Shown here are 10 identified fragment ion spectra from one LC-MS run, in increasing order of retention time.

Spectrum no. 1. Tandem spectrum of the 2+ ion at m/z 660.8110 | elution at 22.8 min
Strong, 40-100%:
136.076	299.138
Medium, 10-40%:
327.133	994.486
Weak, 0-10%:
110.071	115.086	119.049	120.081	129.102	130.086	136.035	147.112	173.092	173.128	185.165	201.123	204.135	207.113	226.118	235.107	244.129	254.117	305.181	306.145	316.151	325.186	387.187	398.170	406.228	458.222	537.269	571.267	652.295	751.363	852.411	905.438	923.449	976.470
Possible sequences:
1. YYAATVDMTTGK: very strong, 99%
Labelled peaks:
129.102  y1-H2O
130.086  y1-NH3
136.076  imm. Y
147.112  y1
173.092  int(AT)
173.128  int(TV-CO)
201.123  int(TV)
204.135  y2
207.113  int(YA-CO)
226.118  int(AAT-H2O)
235.107  int(YA)
244.129  int(AAT)
299.138  a2
305.181  y3
306.145  int(YAA)
316.151  int(TVD)
327.133  b2
387.187  int(ATVD)
398.170  b3
406.228  y4
537.269  y5
652.295  y6
751.363  y7
852.411  y8
905.438  y9-H2O
923.449  y9
976.470  y10-H2O
994.486  y10

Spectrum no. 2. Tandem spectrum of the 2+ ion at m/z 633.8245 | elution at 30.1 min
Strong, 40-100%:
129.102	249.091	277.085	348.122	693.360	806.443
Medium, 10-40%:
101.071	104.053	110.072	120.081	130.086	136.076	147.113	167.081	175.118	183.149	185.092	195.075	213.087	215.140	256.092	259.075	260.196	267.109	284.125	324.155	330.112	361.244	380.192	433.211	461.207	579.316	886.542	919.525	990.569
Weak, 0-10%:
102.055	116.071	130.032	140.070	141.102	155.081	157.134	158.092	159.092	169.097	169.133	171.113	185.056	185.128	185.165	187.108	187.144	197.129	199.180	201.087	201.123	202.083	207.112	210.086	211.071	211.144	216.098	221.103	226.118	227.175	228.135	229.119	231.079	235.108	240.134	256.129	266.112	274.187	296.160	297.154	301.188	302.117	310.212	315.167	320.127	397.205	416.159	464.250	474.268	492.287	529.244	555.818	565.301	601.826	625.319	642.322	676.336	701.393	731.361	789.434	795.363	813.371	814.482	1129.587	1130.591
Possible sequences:
1. M[+15.9949]EAIINSMTLK: very strong, 99%
Labelled peaks:
102.055  imm. E
104.053  imm. M
129.102  y1-H2O
130.086  y1-NH3
147.113  y1
157.134  int(AI-CO)
185.128  int(AI)
187.144  int(TL-CO)
197.129  int(TL-H2O)
199.180  int(II-CO)
201.087  int(EA)
202.083  int(NS)
213.087  b2-CH4SO
215.140  int(TL)
227.175  int(II)
228.135  int(IN)
249.091  a2
259.075  b2-H2O
260.196  y2
277.085  b2
284.125  b3-CH4SO
297.154  int(INS-H2O)
315.167  int(INS)
320.127  a3
330.112  b3-H2O
348.122  b3
361.244  y3
397.205  b4-CH4SO
433.211  a4
461.207  b4
492.287  y4
579.316  y5
601.826  p-CH4SO^2+
676.336  y6-NH3
693.360  y6
806.443  y7
919.525  y8
990.569  y9
Probable co-eluting peptide: EHIPVLIYGPK (2+, m/z 633.36): b2 267.109, y3 301.188, b3 380.192, y4 464.250, y8 886.542

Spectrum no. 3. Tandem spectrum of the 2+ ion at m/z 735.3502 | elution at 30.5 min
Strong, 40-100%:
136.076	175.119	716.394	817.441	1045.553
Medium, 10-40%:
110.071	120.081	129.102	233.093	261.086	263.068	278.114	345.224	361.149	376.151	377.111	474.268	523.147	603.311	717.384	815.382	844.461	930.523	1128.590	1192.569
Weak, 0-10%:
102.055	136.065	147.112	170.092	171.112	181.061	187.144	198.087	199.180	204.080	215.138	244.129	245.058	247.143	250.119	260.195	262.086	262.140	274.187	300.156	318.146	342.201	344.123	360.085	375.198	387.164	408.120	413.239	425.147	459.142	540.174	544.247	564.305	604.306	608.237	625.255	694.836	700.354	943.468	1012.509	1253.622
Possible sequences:
1. YNM[+15.9949]DLTLEEAVR: very strong, 99%
Labelled peaks:
102.055  imm. E
136.076  imm. Y
171.112  int(AV)
175.119  y1
187.144  int(LT-CO)
215.138  int(LT)
250.119  a2
261.086  b2-NH3
262.086  int(NM[+15.9949])
263.068  int(M[+15.9949]D)
274.187  y2
278.114  b2
300.156  int(EAV)
345.224  y3
361.149  b3-CH4SO
376.151  int(M[+15.9949]DL)
377.111  int(NM[+15.9949]D)
408.120  b3-NH3
425.147  b3
474.268  y4
523.147  b4-NH3
540.174  b4
603.311  y5
716.394  y6
817.441  y7
930.523  y8
1045.553  y9
1128.590  y10-CH4SO

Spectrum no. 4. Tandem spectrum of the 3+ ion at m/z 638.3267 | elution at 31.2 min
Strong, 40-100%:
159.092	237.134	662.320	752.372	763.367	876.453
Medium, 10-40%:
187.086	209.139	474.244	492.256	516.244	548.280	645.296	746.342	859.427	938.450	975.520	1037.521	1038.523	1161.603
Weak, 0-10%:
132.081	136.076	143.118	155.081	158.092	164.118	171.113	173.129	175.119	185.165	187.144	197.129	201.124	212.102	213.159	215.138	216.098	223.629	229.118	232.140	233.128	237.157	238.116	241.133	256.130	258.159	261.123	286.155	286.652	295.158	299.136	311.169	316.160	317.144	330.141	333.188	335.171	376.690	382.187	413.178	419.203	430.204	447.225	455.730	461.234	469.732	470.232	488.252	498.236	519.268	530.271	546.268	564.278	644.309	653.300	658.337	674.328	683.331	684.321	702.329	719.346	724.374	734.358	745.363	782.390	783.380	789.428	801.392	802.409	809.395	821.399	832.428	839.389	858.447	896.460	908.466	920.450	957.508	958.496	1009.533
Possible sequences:
1. HVPGTPYWVITNTNTGR: very strong, 99%
Labelled peaks:
136.076  imm. Y
155.081  int(PG)
158.092  y1-NH3
159.092  imm. W
175.119  y1
185.165  int(VI-CO)
187.144  int(IT-CO)
197.129  int(VP)
209.139  a2
213.159  int(VI)
215.138  int(IT)
216.098  int(TN)
232.140  y2
233.128  int(PY-CO)
237.134  b2
238.116  int(PGT-H2O)
256.130  int(PGT)
261.123  int(PY)
286.155  b6-H2O^2+
295.158  b6^2+
299.136  int(TNT-H2O)
316.160  y3-NH3
317.144  int(TNT)
330.141  int(NTN)
333.188  y3
376.690  b7^2+
382.187  y7^2+
430.204  y4-NH3
469.732  b8^2+
470.232  b8^2+ iso1
474.244  b5-H2O
492.256  b5
516.244  int(PGTPY)
519.268  b9^2+
530.271  y5-H2O
546.268  int(PYWV)
548.280  y5
644.309  y6-H2O
645.296  y6-NH3
662.320  y6
702.329  int(PGTPYW)
724.374  a7
734.358  b7-H2O
745.363  y7-H2O
746.342  y7-NH3
752.372  b7
763.367  y7
782.390  b14-NH3^2+
858.447  y8-H2O
859.427  y8-NH3
876.453  y8
938.450  b8
957.508  y9-H2O
958.496  y9-NH3
975.520  y9
1037.521  b9
1038.523  b9 iso1
1161.603  y10

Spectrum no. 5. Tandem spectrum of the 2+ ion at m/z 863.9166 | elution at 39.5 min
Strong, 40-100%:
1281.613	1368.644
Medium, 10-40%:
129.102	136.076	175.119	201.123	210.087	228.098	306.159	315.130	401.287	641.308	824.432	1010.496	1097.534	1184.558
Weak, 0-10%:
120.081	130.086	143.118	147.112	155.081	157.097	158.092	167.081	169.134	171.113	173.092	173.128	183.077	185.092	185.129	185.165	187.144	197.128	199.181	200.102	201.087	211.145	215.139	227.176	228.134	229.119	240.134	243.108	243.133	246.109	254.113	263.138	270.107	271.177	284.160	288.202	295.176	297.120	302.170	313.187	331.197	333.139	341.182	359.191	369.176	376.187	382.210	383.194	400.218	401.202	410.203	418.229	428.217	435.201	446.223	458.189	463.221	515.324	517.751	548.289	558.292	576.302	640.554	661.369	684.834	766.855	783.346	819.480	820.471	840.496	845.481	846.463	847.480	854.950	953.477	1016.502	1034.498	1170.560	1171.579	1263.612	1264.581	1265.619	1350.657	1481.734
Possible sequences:
1. GSTISPSSGEYLLEMR: very strong, 99%
Labelled peaks:
136.076  imm. Y
157.097  int(SP-CO)
158.092  y1-NH3
167.081  int(SP-H2O)
173.128  int(IS-CO)
175.119  y1
185.092  int(SP)
187.144  int(TI-CO)
197.128  int(TI-H2O)
199.181  int(LL-CO)
201.123  int(IS)
215.139  int(TI)
227.176  int(LL)
228.098  b3-H2O
243.133  int(LE)
246.109  b3
284.160  int(STI-H2O)
302.170  int(STI)
306.159  y2
331.197  a4
341.182  b4-H2O
359.191  b4
418.229  a5
428.217  b5-H2O
435.201  y3
446.223  b5
458.189  int(PSSGE)
463.221  int(GEYL)
548.289  y4
641.308  y11^2+
661.369  y5
684.834  y12^2+
824.432  y6
953.477  y7
1010.496  y8
1097.534  y9
1184.558  y10
1263.612  y11-H2O
1264.581  y11-NH3
1281.613  y11
1368.644  y12
1481.734  y13

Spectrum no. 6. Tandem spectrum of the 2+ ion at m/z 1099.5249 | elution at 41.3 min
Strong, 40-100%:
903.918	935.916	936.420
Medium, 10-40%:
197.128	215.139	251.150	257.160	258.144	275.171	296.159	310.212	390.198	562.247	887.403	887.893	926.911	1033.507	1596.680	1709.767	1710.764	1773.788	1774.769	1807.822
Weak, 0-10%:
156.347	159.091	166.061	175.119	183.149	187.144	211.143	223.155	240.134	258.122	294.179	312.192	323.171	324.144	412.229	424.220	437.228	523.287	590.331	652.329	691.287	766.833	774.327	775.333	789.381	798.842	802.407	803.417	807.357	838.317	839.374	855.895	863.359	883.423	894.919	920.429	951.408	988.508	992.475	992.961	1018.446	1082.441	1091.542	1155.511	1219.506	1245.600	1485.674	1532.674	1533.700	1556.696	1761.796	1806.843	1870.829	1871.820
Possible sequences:
1. LTLPPGATVEHMLM[+15.9949]EGDDQK: very strong, 98%
Labelled peaks:
187.144  a2
197.128  b2-H2O
215.139  b2
257.160  y2-H2O
258.144  y2-NH3
275.171  y2
294.179  int(TLP-H2O)
310.212  b3-H2O
312.192  int(TLP)
323.171  int(PPGA)
390.198  y3
424.220  int(PPGAT)
523.287  int(PPGATV)
562.247  y5
691.287  y6
774.327  y7-CH4SO
838.317  y7
887.403  y16^2+
903.918  y17-CH4SO^2+
926.911  y17-H2O^2+
935.916  y17^2+
936.420  y17^2+ iso1
951.408  y8
1018.446  y9-CH4SO
1082.441  y9
1155.511  y10-CH4SO
1219.506  y10
1773.788  y16
1806.843  y17-CH4SO
1870.829  y17
1871.820  y17 iso1

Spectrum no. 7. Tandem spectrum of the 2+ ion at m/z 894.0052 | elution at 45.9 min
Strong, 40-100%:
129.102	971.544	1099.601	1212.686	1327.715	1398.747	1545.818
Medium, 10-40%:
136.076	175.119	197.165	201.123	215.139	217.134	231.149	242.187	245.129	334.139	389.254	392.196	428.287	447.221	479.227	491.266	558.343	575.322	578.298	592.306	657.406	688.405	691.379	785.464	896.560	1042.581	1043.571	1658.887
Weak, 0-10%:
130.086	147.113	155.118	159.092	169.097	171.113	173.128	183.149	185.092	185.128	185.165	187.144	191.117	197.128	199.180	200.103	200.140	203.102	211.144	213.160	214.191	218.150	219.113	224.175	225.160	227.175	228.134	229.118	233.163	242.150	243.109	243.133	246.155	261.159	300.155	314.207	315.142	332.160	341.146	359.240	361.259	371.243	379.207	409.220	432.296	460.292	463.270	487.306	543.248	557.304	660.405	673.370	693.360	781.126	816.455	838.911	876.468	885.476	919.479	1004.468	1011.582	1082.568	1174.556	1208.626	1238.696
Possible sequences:
1. KIFADLGAWQVAQLAR: very strong, 99%
Labelled peaks:
159.092  imm. W
171.113  int(LG)
175.119  y1
185.128  int(LA)
191.117  int(FA-CO)
200.103  int(AQ)
200.140  int(QV-CO)
201.123  int(DL-CO)
214.191  a2
219.113  int(FA)
224.175  b2-H2O
225.160  b2-NH3
228.134  int(QV)
229.118  int(DL)
233.163  int(IF-CO)
242.150  int(QL)
242.187  b2
246.155  y2
261.159  int(IF)
300.155  int(ADL)
334.139  int(FAD)
359.240  y3
361.259  a3
371.243  b3-H2O
389.254  b3
432.296  a4
460.292  b4
557.304  b5-H2O
558.343  y5
575.322  b5
657.406  y6
660.405  a6
688.405  b6
785.464  y7
816.455  b8
971.544  y8
1042.581  y9
1082.568  y10-NH3
1099.601  y10
1212.686  y11
1327.715  y12
1398.747  y13
1545.818  y14

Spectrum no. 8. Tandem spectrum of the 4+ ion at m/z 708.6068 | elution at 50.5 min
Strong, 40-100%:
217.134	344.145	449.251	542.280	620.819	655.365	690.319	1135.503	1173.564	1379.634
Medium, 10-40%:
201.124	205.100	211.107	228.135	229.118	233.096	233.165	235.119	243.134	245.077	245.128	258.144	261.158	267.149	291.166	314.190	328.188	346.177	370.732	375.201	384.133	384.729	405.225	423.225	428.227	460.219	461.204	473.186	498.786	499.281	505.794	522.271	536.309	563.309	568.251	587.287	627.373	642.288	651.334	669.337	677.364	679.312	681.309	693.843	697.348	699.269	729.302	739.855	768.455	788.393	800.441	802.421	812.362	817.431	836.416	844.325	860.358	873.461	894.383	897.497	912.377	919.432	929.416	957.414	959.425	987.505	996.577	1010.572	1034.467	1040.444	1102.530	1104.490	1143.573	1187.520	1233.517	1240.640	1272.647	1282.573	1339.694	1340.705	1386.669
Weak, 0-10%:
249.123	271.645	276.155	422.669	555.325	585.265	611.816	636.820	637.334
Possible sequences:
1. IPGIHHILEVEDVPFTDMHDIFEK: strong, 95%
Labelled peaks:
258.144  y2-H2O
276.155  y2
328.188  b6^2+
344.145  int(VED)
346.177  int(PFT)
384.133  int(DMH)
384.729  b7^2+
405.225  int(PGIH)
423.225  y3
460.219  y7^2+
461.204  int(PFTD)
473.186  int(EVED)
505.794  b9^2+
536.309  y4
542.280  int(PGIHH)
555.325  b10^2+
568.251  y9^2+
627.373  a6
651.334  y5
655.365  b6
677.364  b12^2+
681.309  y11-H2O^2+
690.319  y11^2+
729.302  int(PFTDMH)
739.855  y12^2+
768.455  b7
788.393  y6
919.432  y7
1010.572  b9
1034.467  y8
1135.503  y9
1282.573  y10
1379.634  y11
Probable co-eluting peptide: TMEPHSASAQFFINVADNAFLNHSGK (4+, m/z 709.09): b2 233.096, y3 291.166, y4 428.227, y7 802.421, y8 873.461, y9 987.505, b10 1040.444, y10 1102.530, y11 1173.564, b11 1187.520, y13 1386.669

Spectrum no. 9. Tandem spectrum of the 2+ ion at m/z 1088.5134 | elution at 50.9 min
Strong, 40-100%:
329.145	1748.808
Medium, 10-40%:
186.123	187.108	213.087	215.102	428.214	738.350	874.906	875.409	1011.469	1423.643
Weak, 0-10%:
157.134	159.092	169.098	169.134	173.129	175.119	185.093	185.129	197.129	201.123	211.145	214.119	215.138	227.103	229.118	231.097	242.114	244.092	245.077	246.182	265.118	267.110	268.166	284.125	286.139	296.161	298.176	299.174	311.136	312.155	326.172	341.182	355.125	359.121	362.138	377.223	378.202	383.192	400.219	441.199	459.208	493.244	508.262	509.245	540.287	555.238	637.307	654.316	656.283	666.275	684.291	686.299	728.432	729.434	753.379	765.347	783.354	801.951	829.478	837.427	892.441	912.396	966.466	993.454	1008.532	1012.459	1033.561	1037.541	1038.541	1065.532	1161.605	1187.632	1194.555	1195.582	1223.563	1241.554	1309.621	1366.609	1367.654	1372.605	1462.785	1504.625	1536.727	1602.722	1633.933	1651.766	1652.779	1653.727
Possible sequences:
1. DVNVPDIGGDEVEVTEMMVK: very strong, 99%
Labelled peaks:
169.134  int(VP-CO)
173.129  int(VT-CO)
185.093  int(PD-CO)
186.123  int(VN-CO)
187.108  a2
197.129  int(VP)
201.123  int(VT)
213.087  int(PD)
214.119  int(VN)
215.102  b2
229.118  int(DI)
231.097  int(TE)
245.077  int(DE)
246.182  y2
286.139  int(DIG)
311.136  b3-H2O
312.155  int(VPD)
326.172  int(PDI)
329.145  b3
359.121  int(GGDE)
362.138  int(TEM)
377.223  y3
383.192  int(PDIG)
400.219  a4
428.214  b4
459.208  int(EVTE)
508.262  y4
555.238  int(PDIGGD)
637.307  y5
738.350  y6
753.379  b7
837.427  y7
874.906  y16^2+
875.409  y16^2+ iso1
966.466  y8
1065.532  y9
1366.609  y12
1423.643  y13
1536.727  y14
1651.766  y15
1748.808  y16

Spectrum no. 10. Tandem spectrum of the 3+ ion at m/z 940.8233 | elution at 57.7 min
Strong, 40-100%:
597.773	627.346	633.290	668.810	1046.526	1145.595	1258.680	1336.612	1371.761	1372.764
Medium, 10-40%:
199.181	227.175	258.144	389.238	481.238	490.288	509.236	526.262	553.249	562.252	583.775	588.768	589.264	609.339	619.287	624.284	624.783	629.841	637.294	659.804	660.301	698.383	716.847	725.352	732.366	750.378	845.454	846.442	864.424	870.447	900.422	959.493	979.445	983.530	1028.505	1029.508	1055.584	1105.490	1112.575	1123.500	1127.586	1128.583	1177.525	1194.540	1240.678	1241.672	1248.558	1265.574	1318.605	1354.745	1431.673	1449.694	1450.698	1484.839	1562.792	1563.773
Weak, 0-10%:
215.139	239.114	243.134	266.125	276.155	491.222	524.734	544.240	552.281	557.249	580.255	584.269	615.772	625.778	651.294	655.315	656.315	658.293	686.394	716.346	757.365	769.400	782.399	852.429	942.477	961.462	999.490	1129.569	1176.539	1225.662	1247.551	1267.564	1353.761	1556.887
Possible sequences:
1. ELEHQLNDSGAAAIIIVSNFAHTLEK: very strong, 99%
Labelled peaks:
199.181  int(II-CO)
215.139  a2
227.175  int(II)
239.114  int(HT)
243.134  b2
258.144  y2-H2O
266.125  int(HQ)
276.155  y2
389.238  y3
481.238  a4
490.288  y4
491.222  b4-H2O
509.236  b4
524.734  b9-H2O^2+
553.249  b10-H2O^2+
562.252  b10^2+
588.768  b11-H2O^2+
589.264  b11-NH3^2+
597.773  b11^2+
609.339  y5-H2O
619.287  b5-H2O
624.284  b12-H2O^2+
624.783  b12-NH3^2+
627.346  y5
629.841  y11^2+
633.290  b12^2+
637.294  b5
659.804  b13-H2O^2+
660.301  b13-NH3^2+
668.810  b13^2+
698.383  y6
716.346  b14-H2O^2+
716.847  b14-H2O^2+ iso1
725.352  b14^2+
732.366  b6-H2O
750.378  b6
845.454  y7
864.424  b7
959.493  y8
979.445  b8
1029.508  y9-NH3
1046.526  y9
1105.490  b10-H2O
1123.500  b10
1127.586  y10-H2O
1128.583  y10-H2O iso1
1145.595  y10
1194.540  b11
1240.678  y11-H2O
1241.672  y11-H2O iso1
1248.558  b12-NH3
1258.680  y11
1265.574  b12
1318.605  b13-H2O
1336.612  b13
1353.761  y12-H2O
1354.745  y12-NH3
1371.761  y12
1372.764  y12 iso1
1431.673  b14-H2O
1449.694  b14
1450.698  b14 iso1
1484.839  y13
1562.792  b15

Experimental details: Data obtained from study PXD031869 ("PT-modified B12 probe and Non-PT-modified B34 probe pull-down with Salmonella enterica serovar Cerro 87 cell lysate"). Organism of origin: Salmonella enterica subsp. enterica serovar Cerro. Streptavidin bead pull-down with biotinylated DNA probes, SDS-PAGE, in-gel trypsin digestion, Strata X desalting, nano-LC C18 (44 min gradient), Q Exactive HCD MS/MS, Mascot search. The sample: strain: Cerro 87; material: cell lysate pull-down; medium: LB; treatment: PT-modified DNA probe B12 pull-down. The proteins underwent trypsin digestion. MS instrument: Q Exactive.